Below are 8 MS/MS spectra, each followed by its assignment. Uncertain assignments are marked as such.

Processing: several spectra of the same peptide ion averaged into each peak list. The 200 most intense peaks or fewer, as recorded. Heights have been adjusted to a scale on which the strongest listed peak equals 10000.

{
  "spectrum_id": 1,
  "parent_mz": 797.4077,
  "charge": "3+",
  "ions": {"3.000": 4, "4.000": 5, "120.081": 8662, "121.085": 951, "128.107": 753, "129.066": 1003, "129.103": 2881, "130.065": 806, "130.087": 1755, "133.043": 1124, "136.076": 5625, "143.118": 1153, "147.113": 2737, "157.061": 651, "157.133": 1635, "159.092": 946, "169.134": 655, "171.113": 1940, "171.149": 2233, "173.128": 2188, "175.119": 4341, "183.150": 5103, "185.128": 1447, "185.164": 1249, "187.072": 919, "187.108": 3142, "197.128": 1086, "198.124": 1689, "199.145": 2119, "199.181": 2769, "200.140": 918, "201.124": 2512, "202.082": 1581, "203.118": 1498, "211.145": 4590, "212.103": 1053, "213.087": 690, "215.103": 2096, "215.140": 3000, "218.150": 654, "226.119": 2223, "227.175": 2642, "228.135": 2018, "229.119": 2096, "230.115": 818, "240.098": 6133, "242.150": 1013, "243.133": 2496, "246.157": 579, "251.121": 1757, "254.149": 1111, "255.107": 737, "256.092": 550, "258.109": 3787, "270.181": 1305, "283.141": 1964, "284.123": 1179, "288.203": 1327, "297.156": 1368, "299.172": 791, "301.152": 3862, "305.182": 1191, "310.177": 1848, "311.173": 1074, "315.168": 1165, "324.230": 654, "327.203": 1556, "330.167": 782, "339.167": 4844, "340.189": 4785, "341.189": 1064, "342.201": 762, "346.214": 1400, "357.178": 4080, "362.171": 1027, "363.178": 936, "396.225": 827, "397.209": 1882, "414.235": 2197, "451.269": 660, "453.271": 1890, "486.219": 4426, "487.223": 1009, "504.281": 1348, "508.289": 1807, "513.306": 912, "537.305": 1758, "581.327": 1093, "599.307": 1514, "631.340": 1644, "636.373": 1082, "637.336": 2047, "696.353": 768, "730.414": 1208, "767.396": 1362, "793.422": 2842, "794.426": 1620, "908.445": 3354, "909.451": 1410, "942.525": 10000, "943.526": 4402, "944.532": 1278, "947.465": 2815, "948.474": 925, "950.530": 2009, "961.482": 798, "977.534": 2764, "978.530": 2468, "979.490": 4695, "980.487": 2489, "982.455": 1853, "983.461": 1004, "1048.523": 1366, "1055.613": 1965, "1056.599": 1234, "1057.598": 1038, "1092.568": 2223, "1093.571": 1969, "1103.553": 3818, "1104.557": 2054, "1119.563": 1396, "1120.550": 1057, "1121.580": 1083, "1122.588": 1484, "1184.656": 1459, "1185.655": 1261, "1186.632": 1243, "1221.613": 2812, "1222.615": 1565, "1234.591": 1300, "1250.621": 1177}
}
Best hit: NSVLVDN[Deamidated]GDLIQGSPLADYISAK (90%)
Theoretical neutral mass: 2389.2013 Da; Share of listed intensity explained: 17%
Interpreted peaks:
mz,ion
129.103,y1-H2O
130.087,y1-NH3
136.076,imm. Y
147.113,y1
200.140,y2-H2O
201.124,y2-NH3
202.082,b2
218.150,y2
283.141,b3-H2O
284.123,b3-NH3
301.152,b3
305.182,y3
396.225,b4-H2O
397.209,b4-NH3
414.235,b4
513.306,b5
581.327,y5
696.353,y6
767.396,y7
977.534,y9
978.530,y9 iso1
1121.580,y11
1122.588,y11 iso1

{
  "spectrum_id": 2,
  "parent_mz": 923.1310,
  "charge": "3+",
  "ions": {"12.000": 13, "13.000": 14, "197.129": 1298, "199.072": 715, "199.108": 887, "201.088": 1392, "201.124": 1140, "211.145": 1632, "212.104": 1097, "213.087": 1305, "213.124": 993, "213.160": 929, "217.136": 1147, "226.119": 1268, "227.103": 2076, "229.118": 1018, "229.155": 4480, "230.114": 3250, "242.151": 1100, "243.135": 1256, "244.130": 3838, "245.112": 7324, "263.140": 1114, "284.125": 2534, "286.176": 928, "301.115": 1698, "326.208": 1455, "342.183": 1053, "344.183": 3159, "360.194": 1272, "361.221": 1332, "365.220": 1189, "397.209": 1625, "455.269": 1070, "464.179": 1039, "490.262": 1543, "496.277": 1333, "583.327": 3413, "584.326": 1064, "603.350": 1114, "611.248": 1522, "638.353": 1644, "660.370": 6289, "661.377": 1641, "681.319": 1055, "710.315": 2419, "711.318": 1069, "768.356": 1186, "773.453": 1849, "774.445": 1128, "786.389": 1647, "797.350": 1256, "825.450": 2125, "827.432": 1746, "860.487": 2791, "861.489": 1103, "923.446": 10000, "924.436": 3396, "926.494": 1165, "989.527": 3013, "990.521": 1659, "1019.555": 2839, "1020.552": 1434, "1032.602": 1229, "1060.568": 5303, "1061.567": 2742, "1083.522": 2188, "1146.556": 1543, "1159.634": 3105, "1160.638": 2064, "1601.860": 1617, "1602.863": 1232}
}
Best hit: N[Deamidated]GQYFVSPDNGTLTLVAESLGIESVR (99%)
Theoretical neutral mass: 2766.3712 Da; Share of listed intensity explained: 32%
Interpreted peaks:
mz,ion
301.115,b3
361.221,y3
464.179,b4
490.262,y4
603.350,y5
611.248,b5
660.370,y6
661.377,y6 iso1
710.315,b6
711.318,b6 iso1
773.453,y7
774.445,y7 iso1
797.350,b7
860.487,y8
861.489,y8 iso1
989.527,y9
990.521,y9 iso1
1060.568,y10
1061.567,y10 iso1
1159.634,y11
1160.638,y11 iso1

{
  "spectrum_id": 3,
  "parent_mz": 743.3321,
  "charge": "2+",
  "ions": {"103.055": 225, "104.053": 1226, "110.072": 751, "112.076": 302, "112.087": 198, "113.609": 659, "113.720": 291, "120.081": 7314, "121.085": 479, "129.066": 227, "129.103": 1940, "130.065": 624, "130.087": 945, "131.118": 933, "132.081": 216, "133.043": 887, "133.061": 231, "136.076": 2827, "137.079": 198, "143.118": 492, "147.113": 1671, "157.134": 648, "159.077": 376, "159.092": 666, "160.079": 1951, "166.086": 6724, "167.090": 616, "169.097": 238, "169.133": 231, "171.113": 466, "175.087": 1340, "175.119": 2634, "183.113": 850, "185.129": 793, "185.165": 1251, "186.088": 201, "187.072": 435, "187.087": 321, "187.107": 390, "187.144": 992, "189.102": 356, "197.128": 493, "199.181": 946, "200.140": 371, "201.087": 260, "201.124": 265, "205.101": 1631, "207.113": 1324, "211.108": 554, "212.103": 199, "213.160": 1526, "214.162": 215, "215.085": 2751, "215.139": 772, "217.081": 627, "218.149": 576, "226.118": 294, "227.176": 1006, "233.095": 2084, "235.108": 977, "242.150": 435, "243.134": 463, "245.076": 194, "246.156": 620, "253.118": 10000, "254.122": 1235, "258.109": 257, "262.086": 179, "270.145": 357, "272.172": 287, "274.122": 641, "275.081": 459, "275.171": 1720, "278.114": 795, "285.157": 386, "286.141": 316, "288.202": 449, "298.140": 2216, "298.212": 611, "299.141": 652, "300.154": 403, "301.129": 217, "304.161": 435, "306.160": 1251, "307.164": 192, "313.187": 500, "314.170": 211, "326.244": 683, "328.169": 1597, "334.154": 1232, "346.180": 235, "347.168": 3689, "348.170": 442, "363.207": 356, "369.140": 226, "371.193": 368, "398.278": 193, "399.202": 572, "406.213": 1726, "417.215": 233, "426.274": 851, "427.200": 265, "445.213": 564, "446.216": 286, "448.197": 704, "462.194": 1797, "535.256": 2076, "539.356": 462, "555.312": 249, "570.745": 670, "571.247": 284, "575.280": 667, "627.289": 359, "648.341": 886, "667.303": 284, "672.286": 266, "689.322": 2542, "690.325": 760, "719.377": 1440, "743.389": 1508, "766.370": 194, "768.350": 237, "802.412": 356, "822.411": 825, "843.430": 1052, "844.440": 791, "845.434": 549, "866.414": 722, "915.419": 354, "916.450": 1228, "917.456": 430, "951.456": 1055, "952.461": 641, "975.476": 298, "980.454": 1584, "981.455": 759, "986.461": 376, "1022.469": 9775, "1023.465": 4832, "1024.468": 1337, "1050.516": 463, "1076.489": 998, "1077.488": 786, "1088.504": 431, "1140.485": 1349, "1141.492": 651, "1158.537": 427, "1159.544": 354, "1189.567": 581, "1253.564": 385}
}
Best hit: MTLC[Carbamidomethyl]NM[Oxidation]AIEMGAK (99%)
Theoretical neutral mass: 1484.6496 Da; Share of listed intensity explained: 24%
Interpreted peaks:
mz,ion
104.053,imm. M
129.103,y1-H2O
130.087,y1-NH3
133.043,imm. C(cam)
147.113,y1
200.140,y2-H2O
201.124,y2-NH3
205.101,a2
215.085,b2-H2O
218.149,y2
233.095,b2
275.171,y3
314.170,AIE internal
328.169,b3-H2O
346.180,b3
406.213,y4
445.213,AIEM internal
446.216,AIEM internal iso1
535.256,y5
570.745,y10++
571.247,y10++ iso1
627.289,y11++
648.341,y6
719.377,y7
802.412,y8-CH4SO
866.414,y8
916.450,y9-CH4SO
917.456,y9-CH4SO iso1
980.454,y9
981.455,y9 iso1
1076.489,y10-CH4SO
1077.488,y10-CH4SO iso1
1140.485,y10
1141.492,y10 iso1
1189.567,y11-CH4SO
1253.564,y11

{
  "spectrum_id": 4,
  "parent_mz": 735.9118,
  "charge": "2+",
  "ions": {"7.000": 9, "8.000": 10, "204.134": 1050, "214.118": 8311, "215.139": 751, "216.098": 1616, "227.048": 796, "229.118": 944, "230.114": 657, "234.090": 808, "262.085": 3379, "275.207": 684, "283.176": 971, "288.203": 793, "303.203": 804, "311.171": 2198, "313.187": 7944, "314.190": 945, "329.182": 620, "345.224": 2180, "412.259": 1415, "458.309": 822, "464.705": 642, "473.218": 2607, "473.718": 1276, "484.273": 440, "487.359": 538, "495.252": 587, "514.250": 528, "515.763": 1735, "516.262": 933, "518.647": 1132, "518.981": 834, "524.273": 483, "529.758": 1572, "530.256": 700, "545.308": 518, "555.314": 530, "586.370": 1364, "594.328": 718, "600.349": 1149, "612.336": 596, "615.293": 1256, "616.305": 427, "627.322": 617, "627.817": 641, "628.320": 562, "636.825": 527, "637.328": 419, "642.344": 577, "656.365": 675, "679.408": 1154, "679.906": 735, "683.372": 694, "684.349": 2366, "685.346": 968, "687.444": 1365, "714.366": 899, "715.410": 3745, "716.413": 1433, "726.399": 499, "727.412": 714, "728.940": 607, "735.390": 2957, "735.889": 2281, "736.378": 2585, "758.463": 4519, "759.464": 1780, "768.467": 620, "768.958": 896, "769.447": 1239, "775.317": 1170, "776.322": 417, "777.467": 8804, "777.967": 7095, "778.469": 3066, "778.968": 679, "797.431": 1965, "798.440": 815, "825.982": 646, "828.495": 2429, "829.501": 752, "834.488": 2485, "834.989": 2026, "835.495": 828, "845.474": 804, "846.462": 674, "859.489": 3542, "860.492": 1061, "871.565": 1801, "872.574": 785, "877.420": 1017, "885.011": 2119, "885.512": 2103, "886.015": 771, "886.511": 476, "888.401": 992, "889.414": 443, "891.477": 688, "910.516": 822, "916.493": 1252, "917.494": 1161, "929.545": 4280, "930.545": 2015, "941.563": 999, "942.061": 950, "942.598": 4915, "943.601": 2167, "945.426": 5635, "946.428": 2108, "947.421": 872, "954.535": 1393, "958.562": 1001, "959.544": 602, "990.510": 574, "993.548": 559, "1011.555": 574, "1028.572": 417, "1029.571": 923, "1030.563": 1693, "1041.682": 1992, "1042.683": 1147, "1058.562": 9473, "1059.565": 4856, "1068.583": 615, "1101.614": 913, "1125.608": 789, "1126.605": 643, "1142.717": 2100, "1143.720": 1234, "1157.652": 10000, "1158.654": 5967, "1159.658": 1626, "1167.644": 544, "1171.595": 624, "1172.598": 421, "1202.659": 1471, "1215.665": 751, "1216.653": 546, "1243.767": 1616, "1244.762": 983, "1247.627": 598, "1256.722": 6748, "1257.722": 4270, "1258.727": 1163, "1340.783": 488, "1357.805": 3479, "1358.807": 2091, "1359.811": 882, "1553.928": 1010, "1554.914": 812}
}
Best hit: N[Deamidated]VVVETLEQLGIR (99%)
Theoretical neutral mass: 1469.8090 Da; Share of listed intensity explained: 22%
Interpreted peaks:
mz,ion
288.203,y2
345.224,y3
412.259,QLGI internal
458.309,y4
473.218,ETLE internal
484.273,LEQL internal
524.273,b5-H2O
586.370,y5
715.410,y6
716.413,y6 iso1
828.495,y7
829.501,y7 iso1
929.545,y8
930.545,y8 iso1
1157.652,y10
1158.654,y10 iso1
1159.658,y10 iso2
1256.722,y11
1257.722,y11 iso1
1258.727,y11 iso2

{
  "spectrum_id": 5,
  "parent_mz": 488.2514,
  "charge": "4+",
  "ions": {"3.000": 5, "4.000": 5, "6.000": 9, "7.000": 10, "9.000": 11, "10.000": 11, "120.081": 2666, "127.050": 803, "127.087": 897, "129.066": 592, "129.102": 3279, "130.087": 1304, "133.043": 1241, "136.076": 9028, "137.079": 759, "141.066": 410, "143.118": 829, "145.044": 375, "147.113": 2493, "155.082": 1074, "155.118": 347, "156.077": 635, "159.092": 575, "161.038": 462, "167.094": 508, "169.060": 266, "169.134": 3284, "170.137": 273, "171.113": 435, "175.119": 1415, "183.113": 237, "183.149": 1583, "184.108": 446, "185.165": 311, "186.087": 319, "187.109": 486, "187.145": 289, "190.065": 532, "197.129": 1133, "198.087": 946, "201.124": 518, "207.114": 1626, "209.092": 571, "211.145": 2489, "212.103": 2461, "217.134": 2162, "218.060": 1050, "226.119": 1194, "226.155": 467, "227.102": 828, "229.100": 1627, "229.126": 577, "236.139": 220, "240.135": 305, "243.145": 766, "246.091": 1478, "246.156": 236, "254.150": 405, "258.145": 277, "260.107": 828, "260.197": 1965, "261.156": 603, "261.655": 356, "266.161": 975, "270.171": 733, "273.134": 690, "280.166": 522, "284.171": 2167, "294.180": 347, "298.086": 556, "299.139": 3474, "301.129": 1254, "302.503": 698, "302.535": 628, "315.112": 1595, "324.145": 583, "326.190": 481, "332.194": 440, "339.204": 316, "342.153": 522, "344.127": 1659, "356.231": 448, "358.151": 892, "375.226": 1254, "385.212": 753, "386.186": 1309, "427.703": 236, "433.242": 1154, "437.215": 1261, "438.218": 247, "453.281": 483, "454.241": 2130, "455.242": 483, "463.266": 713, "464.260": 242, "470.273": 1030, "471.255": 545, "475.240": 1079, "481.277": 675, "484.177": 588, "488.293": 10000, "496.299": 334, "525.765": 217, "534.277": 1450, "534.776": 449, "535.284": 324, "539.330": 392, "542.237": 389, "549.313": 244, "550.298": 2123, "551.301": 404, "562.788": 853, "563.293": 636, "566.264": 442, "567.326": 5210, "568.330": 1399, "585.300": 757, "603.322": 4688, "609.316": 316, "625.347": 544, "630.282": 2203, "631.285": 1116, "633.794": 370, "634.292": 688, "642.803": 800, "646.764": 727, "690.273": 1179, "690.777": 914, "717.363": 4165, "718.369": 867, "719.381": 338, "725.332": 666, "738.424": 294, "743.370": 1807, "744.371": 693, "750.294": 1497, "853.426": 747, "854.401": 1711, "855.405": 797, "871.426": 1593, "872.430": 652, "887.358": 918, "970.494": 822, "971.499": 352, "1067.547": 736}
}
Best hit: NKPNLVC[Carbamidomethyl]GPVQIC[Carbamidomethyl]WHK (99%)
Theoretical neutral mass: 1948.9764 Da; Share of listed intensity explained: 30%
Interpreted peaks:
mz,ion
129.102,y1-H2O
130.087,y1-NH3
133.043,imm. C(cam)
147.113,y1
159.092,imm. W
226.119,b2-NH3
243.145,b2
254.150,GPV internal
266.161,y2-H2O
284.171,y2
315.112,C[Carbamidomethyl]GP internal
427.703,y6-NH3++
437.215,b4-NH3
438.218,b4-NH3 iso1
453.281,KPNL internal
454.241,b4
455.242,b4 iso1
484.177,C[Carbamidomethyl]WH internal
525.765,y8-NH3++
534.277,y8++
534.776,y8++ iso1
535.284,y8++ iso2
539.330,a5
549.313,b5-H2O
550.298,b5-NH3
551.301,b5-NH3 iso1
562.788,y9++
563.293,y9++ iso1
567.326,b5
568.330,b5 iso1
630.282,y4
631.285,y4 iso1
634.292,y10-NH3++
642.803,y10++
743.370,y5
744.371,y5 iso1
871.426,y6
872.430,y6 iso1
970.494,y7
971.499,y7 iso1
1067.547,y8

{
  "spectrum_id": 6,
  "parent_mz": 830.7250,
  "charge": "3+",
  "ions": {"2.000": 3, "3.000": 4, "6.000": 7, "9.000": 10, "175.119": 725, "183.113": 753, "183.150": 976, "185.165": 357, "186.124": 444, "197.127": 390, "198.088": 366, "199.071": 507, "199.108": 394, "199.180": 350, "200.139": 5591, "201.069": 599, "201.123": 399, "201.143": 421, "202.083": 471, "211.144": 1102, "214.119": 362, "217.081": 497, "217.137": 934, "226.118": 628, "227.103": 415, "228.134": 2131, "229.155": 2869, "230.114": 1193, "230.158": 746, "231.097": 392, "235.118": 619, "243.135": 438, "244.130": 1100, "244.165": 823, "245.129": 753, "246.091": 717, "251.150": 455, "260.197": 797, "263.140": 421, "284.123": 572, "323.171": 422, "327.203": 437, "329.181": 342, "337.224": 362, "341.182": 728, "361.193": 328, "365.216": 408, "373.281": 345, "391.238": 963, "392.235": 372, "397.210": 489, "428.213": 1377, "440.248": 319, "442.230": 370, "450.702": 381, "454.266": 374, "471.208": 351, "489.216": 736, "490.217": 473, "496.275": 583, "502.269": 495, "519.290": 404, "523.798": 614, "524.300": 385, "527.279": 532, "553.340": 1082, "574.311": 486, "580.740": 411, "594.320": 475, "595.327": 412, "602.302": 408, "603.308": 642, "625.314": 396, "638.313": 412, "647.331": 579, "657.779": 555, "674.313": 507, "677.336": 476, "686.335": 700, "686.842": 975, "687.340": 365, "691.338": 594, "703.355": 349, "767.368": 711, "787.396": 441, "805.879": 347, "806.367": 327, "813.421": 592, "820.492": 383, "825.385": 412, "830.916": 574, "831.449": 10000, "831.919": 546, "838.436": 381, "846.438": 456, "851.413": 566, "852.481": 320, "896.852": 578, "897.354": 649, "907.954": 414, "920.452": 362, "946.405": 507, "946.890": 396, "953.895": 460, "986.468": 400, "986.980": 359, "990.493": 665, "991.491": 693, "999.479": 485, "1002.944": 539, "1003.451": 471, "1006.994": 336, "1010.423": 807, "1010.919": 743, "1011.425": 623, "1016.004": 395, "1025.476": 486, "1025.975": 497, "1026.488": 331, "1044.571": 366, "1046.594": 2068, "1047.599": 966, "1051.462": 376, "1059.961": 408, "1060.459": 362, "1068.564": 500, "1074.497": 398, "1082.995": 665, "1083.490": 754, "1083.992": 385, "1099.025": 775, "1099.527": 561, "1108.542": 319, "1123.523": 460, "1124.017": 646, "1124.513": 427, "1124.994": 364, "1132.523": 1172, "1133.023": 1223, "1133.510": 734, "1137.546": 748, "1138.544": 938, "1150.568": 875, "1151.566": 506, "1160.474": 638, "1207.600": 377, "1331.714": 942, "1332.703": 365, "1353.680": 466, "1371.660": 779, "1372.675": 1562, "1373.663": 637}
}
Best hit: MNTNN[Deamidated]TLDLTPHFALDGDQPFK (45%) or MNTN[Deamidated]NTLDLTPHFALDGDQPFK (40%) or none of these (15%)
The doubt is over which residue is modified.
Interpreted peaks for the leading candidate:
mz,ion
246.091,b2
391.238,y3
392.235,y3 iso1
502.269,y4-NH3
519.290,y4
674.313,y6-NH3
677.336,y12-H2O++
686.335,y12++
686.842,y12++ iso1
687.340,y12++ iso2
691.338,y6
806.367,y7
986.468,b18++
986.980,b18++ iso1
990.493,y9
991.491,y9 iso1
1006.994,y18-NH3++
1099.025,b20++
1099.527,b20++ iso1
1137.546,y10
1138.544,y10 iso1
1353.680,y12-H2O
1371.660,y12

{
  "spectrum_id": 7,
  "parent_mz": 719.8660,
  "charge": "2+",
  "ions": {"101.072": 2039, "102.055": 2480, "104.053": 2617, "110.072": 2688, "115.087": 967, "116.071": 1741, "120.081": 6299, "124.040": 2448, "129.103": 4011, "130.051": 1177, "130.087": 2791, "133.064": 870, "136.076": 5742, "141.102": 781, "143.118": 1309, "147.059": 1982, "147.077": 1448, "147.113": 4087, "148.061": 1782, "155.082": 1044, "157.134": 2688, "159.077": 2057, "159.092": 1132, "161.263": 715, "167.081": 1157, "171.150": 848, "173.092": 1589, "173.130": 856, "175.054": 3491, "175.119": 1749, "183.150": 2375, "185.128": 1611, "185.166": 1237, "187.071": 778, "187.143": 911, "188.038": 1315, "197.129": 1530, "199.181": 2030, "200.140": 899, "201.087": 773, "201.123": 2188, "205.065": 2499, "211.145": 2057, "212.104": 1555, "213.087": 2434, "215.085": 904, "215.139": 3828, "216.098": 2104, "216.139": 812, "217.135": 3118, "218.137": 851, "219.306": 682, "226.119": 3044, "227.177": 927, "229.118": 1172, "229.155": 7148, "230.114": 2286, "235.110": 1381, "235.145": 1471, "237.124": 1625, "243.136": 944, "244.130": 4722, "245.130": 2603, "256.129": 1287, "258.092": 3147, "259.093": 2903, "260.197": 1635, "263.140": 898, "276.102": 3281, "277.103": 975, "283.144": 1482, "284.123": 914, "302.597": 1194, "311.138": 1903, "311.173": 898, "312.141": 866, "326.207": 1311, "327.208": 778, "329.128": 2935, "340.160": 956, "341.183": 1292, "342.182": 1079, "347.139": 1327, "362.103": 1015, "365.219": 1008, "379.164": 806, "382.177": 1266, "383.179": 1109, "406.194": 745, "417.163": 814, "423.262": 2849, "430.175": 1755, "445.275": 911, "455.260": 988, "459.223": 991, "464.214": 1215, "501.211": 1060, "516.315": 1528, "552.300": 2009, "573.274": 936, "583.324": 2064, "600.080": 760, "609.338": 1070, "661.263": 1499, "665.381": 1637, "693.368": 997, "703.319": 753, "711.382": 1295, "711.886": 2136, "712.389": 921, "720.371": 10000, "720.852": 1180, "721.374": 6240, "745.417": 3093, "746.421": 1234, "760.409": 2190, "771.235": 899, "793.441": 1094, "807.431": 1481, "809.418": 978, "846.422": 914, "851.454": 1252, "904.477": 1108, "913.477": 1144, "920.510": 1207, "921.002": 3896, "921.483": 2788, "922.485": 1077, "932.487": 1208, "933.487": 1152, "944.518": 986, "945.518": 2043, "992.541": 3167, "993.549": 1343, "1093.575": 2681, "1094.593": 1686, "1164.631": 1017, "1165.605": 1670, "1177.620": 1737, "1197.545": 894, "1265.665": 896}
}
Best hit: [Acetyl]-MTATAQQLEYLK (99%)
Theoretical neutral mass: 1437.7174 Da; Share of listed intensity explained: 19%
Interpreted peaks:
mz,ion
101.072,imm. Q
102.055,imm. E
104.053,imm. M
129.103,y1-H2O
130.087,y1-NH3
136.076,imm. Y
147.113,y1
260.197,y2
423.262,y3
552.300,y4
665.381,y5
793.441,y6
904.477,y7-NH3
921.483,y7
922.485,y7 iso1
992.541,y8
993.549,y8 iso1
1093.575,y9
1094.593,y9 iso1
1164.631,y10
1265.665,y11

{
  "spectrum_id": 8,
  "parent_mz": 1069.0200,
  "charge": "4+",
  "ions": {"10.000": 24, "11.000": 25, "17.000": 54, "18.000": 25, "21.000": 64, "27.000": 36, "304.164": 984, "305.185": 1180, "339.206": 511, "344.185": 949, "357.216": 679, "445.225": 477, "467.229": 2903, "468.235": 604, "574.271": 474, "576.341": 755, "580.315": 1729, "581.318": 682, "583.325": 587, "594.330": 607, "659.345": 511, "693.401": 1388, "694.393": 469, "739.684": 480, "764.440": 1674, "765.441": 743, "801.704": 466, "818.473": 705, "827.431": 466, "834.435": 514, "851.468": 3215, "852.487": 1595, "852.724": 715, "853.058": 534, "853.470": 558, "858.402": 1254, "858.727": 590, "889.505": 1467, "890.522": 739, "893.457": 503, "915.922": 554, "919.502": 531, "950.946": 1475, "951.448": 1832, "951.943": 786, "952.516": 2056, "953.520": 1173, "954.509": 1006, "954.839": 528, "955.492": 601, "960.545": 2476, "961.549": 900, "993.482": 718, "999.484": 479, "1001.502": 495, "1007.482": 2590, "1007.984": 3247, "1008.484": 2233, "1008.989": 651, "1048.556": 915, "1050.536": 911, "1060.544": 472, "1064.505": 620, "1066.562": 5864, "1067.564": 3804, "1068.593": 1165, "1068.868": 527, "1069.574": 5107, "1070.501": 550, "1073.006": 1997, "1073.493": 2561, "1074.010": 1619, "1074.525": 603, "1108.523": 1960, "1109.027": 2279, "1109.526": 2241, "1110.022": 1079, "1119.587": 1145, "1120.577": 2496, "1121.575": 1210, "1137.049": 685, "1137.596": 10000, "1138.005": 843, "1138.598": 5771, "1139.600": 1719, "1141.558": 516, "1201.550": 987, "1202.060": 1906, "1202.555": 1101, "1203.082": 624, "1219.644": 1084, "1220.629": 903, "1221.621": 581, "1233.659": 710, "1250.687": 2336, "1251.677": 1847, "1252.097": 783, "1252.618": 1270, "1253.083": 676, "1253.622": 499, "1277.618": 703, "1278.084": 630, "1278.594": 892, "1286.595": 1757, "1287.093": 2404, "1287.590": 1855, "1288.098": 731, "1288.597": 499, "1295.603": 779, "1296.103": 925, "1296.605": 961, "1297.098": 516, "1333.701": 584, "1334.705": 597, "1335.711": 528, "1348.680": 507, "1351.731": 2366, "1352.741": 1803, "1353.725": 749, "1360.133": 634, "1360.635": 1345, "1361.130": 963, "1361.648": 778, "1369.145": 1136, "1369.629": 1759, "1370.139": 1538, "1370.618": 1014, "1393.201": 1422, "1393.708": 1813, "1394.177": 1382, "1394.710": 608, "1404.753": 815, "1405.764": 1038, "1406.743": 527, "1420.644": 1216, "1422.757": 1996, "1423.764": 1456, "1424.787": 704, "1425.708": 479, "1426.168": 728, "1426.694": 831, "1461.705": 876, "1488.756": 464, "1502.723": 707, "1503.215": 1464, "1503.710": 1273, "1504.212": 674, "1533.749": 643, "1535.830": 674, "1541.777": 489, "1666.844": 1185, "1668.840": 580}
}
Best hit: MNKAEFYADLNRDFN[Deamidated]ALMAGETSFLATLANTSALLYER (90%) or MNKAEFYADLN[Deamidated]RDFNALMAGETSFLATLANTSALLYER (5%)
The doubt is over which residue is modified.
Theoretical neutral mass: 4272.0507 Da; Share of listed intensity explained: 52%
Interpreted peaks for the leading candidate:
mz,ion
304.164,y2
357.216,ATLA internal
445.225,b4
467.229,y3
468.235,y3 iso1
574.271,b5
580.315,y4
581.318,y4 iso1
693.401,y5
694.393,y5 iso1
739.684,b19+++
764.440,y6
765.441,y6 iso1
801.704,b21+++
834.435,y7-NH3
851.468,y7
858.402,b14++
915.922,b15++
952.516,y8
953.520,y8 iso1
954.509,y8 iso2
1048.556,y9-H2O
1066.562,y9
1067.564,y9 iso1
1073.493,b18++
1074.010,b18++ iso1
1074.525,b18++ iso2
1119.587,y10-H2O
1120.577,y10-NH3
1121.575,y10-NH3 iso1
1137.596,y10
1138.598,y10 iso1
1139.600,y10 iso2
1141.558,b31+++
1202.060,b21++
1202.555,b21++ iso1
1233.659,y11-NH3
1250.687,y11
1251.677,y11 iso1
1334.705,y12-NH3
1335.711,y12-NH3 iso1
1351.731,y12
1352.741,y12 iso1
1353.725,y12 iso2
1360.635,b24-H2O++
1361.130,b24-H2O++ iso1
1361.648,b24-H2O++ iso2
1369.629,b24++
1370.139,b24++ iso1
1370.618,b24++ iso2
1404.753,y13-H2O
1405.764,y13-NH3
1422.757,y13
1423.764,y13 iso1
1424.787,y13 iso2
1426.168,b25++
1461.705,b26++
1488.756,y27++
1503.215,b27-H2O++
1503.710,b27-H2O++ iso1
1504.212,b27-H2O++ iso2

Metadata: The analysed material came from Escherichia coli. Which fragmentation method? HCD.